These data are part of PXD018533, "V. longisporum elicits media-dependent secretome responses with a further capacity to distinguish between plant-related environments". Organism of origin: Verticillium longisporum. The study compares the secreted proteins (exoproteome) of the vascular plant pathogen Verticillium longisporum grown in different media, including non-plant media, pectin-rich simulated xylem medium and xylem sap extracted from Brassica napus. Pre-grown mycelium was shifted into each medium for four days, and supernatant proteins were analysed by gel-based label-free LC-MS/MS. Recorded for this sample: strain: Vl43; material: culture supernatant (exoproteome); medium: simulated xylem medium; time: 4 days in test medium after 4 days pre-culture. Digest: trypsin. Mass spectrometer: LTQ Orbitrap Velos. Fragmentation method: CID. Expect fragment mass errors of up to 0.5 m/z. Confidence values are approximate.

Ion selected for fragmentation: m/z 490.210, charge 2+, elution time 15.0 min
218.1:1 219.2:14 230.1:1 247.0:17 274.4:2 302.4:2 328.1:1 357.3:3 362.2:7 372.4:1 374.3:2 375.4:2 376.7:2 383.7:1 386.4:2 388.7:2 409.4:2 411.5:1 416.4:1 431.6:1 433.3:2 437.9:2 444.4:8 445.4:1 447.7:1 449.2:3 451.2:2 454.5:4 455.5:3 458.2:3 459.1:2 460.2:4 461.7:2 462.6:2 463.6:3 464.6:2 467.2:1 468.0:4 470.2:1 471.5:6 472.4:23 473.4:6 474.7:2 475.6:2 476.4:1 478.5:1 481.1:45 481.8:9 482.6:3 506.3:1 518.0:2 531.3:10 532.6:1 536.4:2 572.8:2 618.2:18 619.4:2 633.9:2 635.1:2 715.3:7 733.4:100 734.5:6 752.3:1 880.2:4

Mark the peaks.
[(357.3, "y4"), (444.4, "y5"), (531.3, "y6"), (618.2, "y7"), (733.4, "y8"), (247.0, "b2"), (362.2, "b3"), (449.2, "b4"), (536.4, "b5"), (715.3, "y8-H2O"), (219.2, "a2"), (481.1, "precursor-H2O++"), (445.4, "y5 iso1"), (619.4, "y7 iso1"), (734.5, "y8 iso1")]

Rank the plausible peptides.
#1 VFDSSSGHGS	0.99

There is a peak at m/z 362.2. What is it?
The ion observed at m/z 362.2 is b3. It represents the first 3 residues (VFD), charge 1+.